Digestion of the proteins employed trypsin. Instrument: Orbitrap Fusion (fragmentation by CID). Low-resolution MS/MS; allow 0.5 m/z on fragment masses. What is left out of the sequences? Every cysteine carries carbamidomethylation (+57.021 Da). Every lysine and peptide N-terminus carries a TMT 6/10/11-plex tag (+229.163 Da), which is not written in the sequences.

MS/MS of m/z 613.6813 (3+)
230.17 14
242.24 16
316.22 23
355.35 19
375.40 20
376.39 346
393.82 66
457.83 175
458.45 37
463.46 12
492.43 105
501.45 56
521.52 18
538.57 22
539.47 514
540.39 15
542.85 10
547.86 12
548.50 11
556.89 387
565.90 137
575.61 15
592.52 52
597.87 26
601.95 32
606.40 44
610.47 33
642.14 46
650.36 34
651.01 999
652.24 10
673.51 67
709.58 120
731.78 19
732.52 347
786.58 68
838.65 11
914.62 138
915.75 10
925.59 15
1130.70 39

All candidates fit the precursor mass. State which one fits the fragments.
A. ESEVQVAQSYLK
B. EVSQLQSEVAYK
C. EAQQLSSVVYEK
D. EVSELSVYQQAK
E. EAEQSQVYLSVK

B, which is EVSQLQSEVAYK. Match counts for b and y ions: 3 for A, 13 for B, 1 for C, 3 for D and 2 for E.

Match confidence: 0.99
Peaks accounted for: y1 = 376.39, b5^2 = 393.82, b6^2 = 457.83, b2 = 458.45, b7-18^2 = 492.43, b7^2 = 501.45, y2 = 539.47, y2 M+1 = 540.39, b8-18^2 = 556.89, b8^2 = 565.90, y3-18 = 592.52, b9-18^2 = 606.40, y3 = 610.47, b10-18^2 = 642.14, b10^2 = 651.01, b4 = 673.51, y4 = 709.58, b11^2 = 732.52, b5 = 786.58, b6 = 914.62, b6 M+1 = 915.75, y6 = 925.59, b8 = 1130.70